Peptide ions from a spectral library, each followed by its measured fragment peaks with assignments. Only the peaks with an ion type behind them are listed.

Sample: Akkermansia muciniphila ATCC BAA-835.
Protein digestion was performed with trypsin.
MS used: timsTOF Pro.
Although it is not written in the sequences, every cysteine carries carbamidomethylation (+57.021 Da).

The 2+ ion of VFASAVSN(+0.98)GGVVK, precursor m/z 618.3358
219.111 / 3 [internal-FA],
219.148 / 22 [a2],
247.144 / 9 [b2],
258.145 / 5 [internal-SAV],
318.179 / 14 [b3],
329.147 / 2 [internal-N(+0.98)GGV],
331.182 / 4 [y7++],
377.184 / 5 [internal-FASA],
387.202 / 12 [b4-H2O],
402.268 / 6 [y4],
458.237 / 10 [b5-H2O],
459.294 / 21 [y5],
476.247 / 19 [b5],
486.253 / 4 [y11-H2O++],
495.270 / 2 [y11++],
557.306 / 3 [b6-H2O],
559.791 / 3 [y12-H2O++],
574.316 / 27 [y6],
643.337 / 3 [y7-H2O],
661.347 / 100 [y7],
742.406 / 3 [y8-H2O],
760.417 / 45 [y8],
831.445 / 28 [y9],
918.489 / 46 [y10],
971.508 / 3 [y11-H2O],
989.528 / 74 [y11],
1136.597 / 3 [y12]
Est. probability: 99%

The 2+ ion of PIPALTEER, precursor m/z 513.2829
282.181 / 3 [internal-IPA],
304.161 / 2 [y2],
433.201 / 2 [y3],
534.250 / 9 [y4],
647.335 / 16 [y5],
718.370 / 15 [y6],
797.414 / 1 [y7-H2O],
798.397 / 1 [y7-NH3],
815.424 / 100 [y7],
928.509 / 3 [y8]
Est. probability: 99%